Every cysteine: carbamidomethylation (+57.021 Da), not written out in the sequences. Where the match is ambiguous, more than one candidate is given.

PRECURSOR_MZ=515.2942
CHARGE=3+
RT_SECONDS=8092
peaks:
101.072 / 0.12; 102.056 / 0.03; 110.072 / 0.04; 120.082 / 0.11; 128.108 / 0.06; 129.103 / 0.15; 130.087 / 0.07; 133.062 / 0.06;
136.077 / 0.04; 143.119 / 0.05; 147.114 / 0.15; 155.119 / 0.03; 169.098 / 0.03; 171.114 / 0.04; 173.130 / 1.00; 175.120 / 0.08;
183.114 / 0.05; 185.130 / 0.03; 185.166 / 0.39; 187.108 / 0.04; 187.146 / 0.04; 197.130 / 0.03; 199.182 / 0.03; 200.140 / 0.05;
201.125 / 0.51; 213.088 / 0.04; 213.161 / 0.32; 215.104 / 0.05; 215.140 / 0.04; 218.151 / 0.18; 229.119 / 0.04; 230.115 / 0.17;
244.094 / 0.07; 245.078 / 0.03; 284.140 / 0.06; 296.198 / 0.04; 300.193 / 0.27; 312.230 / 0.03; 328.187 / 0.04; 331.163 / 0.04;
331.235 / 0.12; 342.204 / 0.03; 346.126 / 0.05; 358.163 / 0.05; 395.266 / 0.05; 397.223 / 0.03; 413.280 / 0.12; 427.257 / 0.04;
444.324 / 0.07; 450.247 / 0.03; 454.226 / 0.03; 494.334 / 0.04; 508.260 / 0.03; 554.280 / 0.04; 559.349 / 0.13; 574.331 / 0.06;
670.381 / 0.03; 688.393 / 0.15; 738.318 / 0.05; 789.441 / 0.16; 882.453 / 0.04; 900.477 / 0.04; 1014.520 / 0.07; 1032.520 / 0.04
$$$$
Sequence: TVVLVDQTEDILAK
Confidence: 99%
Modified residues: none
Theoretical neutral mass: 1542.8505 Da
Organism: Homo sapiens
Peak labels:
- y1, 147.114
- y2, 218.151
- y3, 331.235
- y4, 444.324
- y5, 559.349
- y6, 688.393
- y7, 789.441
- y9, 1032.520
- b2, 201.125
- b3, 300.193
- b4, 413.280
- y1-H2O, 129.103
- y1-NH3, 130.087
- y2-H2O, 200.140
- y6-H2O, 670.381
- y8-NH3, 900.477
- y8-H2O++, 450.247
- y9-H2O, 1014.520
- y9-NH3++, 508.260
- b2-H2O, 183.114
- b4-H2O, 395.266
- b5-H2O, 494.334
- a2, 173.130
- internal LA, 185.130
- internal VL-CO, 185.166
- internal VD-CO, 187.108
- internal VL, 213.161
- internal VD, 215.104
- internal DI, 229.119
- internal QT, 230.115
- internal DQ, 244.094
- internal ED, 245.078
- internal VVL, 312.230
- internal LVD, 328.187
- internal DIL, 342.204
- internal TED, 346.126
- internal EDI, 358.163
- internal VLVD, 427.257
- imm Q, 101.072
- imm E, 102.056

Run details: The sample derives from Homo sapiens. Sample details: method: Q Exactive, LC-MS/MS. Fragment ions were generated by HCD.